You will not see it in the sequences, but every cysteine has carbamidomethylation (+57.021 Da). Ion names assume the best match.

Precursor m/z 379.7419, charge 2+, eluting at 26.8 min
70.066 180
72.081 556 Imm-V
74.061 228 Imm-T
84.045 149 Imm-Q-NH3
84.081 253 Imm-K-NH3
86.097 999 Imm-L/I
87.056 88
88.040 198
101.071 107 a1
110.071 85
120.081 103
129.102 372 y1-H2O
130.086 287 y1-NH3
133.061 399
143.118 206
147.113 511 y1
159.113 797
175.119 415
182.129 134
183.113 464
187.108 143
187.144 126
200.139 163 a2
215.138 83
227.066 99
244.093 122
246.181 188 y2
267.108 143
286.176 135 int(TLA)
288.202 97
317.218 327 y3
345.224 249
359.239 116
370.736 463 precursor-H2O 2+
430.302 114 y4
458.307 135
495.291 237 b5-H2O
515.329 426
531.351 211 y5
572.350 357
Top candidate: QVTLAVK, very strong, 99%
Molecular formula: C34H63N9O10; Theoretical neutral mass: 757.4698 Da; Mass error: -0.7 ppm; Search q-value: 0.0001; Measured neutral mass: 757.469 Da; Residues whose order the peaks leave open: Q1-V2

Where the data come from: Source species: Moorella thermoacetica ATCC 39073. The sample: strain: ATCC 39073; material: spores; treatment: sporulation at 55 °C; medium: meat liver agar; extract: total spore protein extract. The protease used was trypsin. MS2 spectra: HCD, acquired on Exactive Plus.